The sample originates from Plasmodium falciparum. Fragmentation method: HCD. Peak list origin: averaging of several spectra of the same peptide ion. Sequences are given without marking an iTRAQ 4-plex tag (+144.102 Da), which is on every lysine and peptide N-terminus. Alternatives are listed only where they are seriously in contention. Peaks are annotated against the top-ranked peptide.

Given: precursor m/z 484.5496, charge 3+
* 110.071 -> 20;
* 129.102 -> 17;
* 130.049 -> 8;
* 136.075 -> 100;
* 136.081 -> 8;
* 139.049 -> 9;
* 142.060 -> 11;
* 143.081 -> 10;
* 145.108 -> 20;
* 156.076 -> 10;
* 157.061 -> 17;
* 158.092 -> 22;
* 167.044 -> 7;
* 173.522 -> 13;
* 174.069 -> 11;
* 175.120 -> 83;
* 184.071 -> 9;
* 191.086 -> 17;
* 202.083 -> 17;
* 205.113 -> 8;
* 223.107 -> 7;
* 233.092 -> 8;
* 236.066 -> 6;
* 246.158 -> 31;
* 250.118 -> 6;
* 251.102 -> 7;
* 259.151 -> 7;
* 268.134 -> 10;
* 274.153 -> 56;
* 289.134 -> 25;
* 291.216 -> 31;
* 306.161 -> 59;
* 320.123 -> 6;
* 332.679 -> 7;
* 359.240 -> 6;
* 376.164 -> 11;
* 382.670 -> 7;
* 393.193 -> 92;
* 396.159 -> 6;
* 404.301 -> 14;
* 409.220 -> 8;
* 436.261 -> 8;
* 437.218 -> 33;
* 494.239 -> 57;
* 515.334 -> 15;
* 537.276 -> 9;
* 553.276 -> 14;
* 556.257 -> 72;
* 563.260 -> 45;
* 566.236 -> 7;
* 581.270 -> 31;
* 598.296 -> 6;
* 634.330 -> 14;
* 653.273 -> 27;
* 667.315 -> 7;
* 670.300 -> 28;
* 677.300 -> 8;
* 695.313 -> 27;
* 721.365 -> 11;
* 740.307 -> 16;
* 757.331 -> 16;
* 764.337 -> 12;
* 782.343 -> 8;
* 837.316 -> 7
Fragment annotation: y1+ 175.120 | y2+ 306.161 | y3+ 393.193 | y4+ 556.257 | y5+ 670.300 | y6+ 757.331 | b1+ 274.153 | b2+ 437.218 | b3+ 494.239 | b4+ 581.270 | b5+ 695.313 | b6+ 782.343 | y1-NH3+ 158.092 | y2-NH3+ 289.134 | y3-NH3+ 376.164 | y5-NH3+ 653.273 | y6-NH3+ 740.307 | b4-H2O+ 563.260 | b5-H2O+ 677.300 | b6-H2O+ 764.337 | a1+ 246.158 | a2+ 409.220 | a4+ 553.276 | a5+ 667.315 | SN-H2O internal 184.071 | SN internal 202.083 | YS-CO internal 223.107 | YS-H2O internal 233.092 | YS internal 251.102 | imm. Y 136.075 | intact tag 145.108
Putative peptide: EYGSNSNYSMR
Estimated probability: 0.99
Alternatives: none close
Share of listed intensity explained: 73%
Bonds covered: 10 of 10
Order taken from the database: none